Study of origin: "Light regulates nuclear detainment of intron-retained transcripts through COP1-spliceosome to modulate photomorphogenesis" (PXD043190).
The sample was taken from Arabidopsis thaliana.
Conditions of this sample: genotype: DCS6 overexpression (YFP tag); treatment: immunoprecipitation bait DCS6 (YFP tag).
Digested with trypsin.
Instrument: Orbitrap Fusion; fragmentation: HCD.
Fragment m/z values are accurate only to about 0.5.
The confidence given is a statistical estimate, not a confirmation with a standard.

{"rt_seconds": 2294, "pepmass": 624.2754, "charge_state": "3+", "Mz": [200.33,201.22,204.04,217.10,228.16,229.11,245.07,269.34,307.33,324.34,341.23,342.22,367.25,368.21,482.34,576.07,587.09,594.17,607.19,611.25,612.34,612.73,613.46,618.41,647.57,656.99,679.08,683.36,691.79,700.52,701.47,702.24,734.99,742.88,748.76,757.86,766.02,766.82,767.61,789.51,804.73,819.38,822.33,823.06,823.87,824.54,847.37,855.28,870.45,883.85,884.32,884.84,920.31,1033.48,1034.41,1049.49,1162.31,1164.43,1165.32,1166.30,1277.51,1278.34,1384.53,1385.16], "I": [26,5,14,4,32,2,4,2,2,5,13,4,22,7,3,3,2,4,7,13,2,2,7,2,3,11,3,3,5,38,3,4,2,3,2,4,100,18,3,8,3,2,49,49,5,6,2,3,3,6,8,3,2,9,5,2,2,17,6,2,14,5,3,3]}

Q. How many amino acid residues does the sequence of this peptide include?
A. Length: 16 residues.

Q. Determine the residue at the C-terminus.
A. Lysine, symbol K.

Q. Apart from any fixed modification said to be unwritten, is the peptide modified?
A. No modification to report.

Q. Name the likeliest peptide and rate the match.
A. NLIMSEGRDEDEDYGK
Conf.: high
Other possibilities: -

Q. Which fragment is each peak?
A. 204.04 -> y2; 228.16 -> b2; 341.23 -> b3; 367.25 -> y3; 368.21 -> y3 iso1; 482.34 -> y4; 611.25 -> y5; 612.34 -> y5 iso1; 656.99 -> y11++; 700.52 -> y12++; 766.02 -> y13++; 822.33 -> y14++; 855.28 -> y7

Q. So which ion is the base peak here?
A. That peak, m/z 766.02, is y13++: the last 13 residues (MSEGRDEDEDYGK), charge 2+.

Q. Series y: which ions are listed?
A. y2, y3, y4, y5, y7, y11, y12, y13 and y14.